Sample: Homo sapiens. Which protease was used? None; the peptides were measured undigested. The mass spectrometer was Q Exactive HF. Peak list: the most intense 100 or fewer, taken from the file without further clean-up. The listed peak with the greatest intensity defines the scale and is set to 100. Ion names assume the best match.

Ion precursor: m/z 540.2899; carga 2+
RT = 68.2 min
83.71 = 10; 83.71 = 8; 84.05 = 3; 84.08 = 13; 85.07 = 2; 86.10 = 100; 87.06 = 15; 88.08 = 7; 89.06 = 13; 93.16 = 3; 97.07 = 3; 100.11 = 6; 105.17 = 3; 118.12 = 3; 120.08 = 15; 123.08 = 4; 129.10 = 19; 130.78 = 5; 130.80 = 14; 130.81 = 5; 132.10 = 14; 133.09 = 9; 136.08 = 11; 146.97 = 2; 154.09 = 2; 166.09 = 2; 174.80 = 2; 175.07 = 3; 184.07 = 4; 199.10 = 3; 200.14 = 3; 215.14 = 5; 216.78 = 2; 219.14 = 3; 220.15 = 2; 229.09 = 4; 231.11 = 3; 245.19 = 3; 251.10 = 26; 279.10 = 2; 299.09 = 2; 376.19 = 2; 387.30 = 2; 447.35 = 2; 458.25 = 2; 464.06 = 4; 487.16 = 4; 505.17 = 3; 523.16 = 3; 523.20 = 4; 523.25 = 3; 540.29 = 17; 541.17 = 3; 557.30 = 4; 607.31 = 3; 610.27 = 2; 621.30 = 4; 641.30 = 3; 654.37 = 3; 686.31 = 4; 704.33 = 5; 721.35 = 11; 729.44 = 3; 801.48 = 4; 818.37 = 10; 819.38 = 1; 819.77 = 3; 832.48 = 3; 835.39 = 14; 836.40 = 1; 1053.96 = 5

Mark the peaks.
y1 (132.10) | y2 (245.19) | y7 (801.48) | b2 (279.10) | b5 (607.31) | b6 (721.35) | b7 (835.39) | b7-NH3 (818.37) | a2 (251.10) | precursor^2 (540.29) | internal-NN (229.09) | immonium K-NH3 (84.08) | immonium L/I (86.10) | immonium N (87.06) | immonium Y (136.08) | b7-NH3+i (819.38) | b7+i (836.40)

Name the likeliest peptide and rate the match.
DYKTVNNLL
Estimated confidence: 99%
Competing matches: n/a

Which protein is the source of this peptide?
Ubiquitin carboxyl-terminal hydrolase 48 (USP48, Q86UV5), residues 574 to 582.

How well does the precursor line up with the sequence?
The computed m/z is 540.2902; the error is therefore -0.6 ppm.